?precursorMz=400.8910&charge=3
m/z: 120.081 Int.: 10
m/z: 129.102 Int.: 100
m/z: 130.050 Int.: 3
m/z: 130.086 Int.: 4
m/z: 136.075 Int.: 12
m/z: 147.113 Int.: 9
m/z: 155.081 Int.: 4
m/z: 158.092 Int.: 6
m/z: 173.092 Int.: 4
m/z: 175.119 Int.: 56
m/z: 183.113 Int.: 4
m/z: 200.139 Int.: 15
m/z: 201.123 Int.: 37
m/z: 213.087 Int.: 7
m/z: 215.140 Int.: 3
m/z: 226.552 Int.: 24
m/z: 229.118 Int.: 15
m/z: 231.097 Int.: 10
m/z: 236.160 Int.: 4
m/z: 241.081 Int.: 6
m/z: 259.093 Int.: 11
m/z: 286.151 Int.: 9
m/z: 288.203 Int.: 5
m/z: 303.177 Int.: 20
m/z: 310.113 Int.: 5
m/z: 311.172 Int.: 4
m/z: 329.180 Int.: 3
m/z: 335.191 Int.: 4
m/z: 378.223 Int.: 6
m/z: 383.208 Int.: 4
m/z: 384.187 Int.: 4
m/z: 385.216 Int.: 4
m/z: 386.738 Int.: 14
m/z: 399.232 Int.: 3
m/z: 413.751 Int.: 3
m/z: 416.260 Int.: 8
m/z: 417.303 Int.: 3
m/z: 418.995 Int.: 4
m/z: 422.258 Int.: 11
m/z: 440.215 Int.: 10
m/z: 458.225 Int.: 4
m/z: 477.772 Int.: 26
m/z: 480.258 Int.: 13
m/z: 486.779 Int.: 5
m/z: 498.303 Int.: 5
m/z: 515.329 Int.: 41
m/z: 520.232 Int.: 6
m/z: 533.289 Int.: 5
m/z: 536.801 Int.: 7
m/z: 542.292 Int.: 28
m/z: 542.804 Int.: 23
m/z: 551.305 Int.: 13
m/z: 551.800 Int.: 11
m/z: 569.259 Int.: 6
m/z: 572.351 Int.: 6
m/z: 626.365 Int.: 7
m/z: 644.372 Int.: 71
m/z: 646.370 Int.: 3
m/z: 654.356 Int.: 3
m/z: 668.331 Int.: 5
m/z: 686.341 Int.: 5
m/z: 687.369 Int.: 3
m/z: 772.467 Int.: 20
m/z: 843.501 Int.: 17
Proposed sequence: VEEAKEIVQR
Confidence in the match: firm
Molecular formula: C51H89N15O18
Explained intensity: 57%
Backbone bonds with an ion: 7 of 9
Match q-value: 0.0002
Protein's organism: Fervidobacterium changbaicum
Observed mass: 1199.651 Da
Ions assigned:
m/z 175.119: y1 +R
m/z 303.177: y2 +Q
m/z 515.329: y4 +IV
m/z 644.372: y5 +E
m/z 772.467: y6 +K
m/z 386.738: y6++
m/z 843.501: y7 +A
m/z 422.258: y7++
m/z 486.779: y8++ +E
m/z 229.118: b2 +VE
m/z 686.341: b6
m/z 158.092: y1-NH3
m/z 286.151: y2-NH3
m/z 385.216: y3-NH3
m/z 498.303: y4-NH3
m/z 626.365: y5-H2O
m/z 378.223: y6-NH3++
m/z 477.772: y8-H2O++
m/z 542.292: y9-H2O++
m/z 668.331: b6-H2O
m/z 201.123: a2
m/z 200.139: internal-AK
m/z 231.097: internal-EE-CO
m/z 241.081: internal-EE-H2O
m/z 259.093: internal-EE
m/z 311.172: internal-EAK-H2O
m/z 329.180: internal-EAK
m/z 458.225: internal-EEAK

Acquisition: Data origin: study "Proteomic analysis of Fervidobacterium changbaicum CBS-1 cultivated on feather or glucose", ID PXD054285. This one is from Fervidobacterium changbaicum. The sample: strain: CBS-1; genome: CP026721. Cleaved with trypsin. The spectra were recorded on Orbitrap Exploris 480.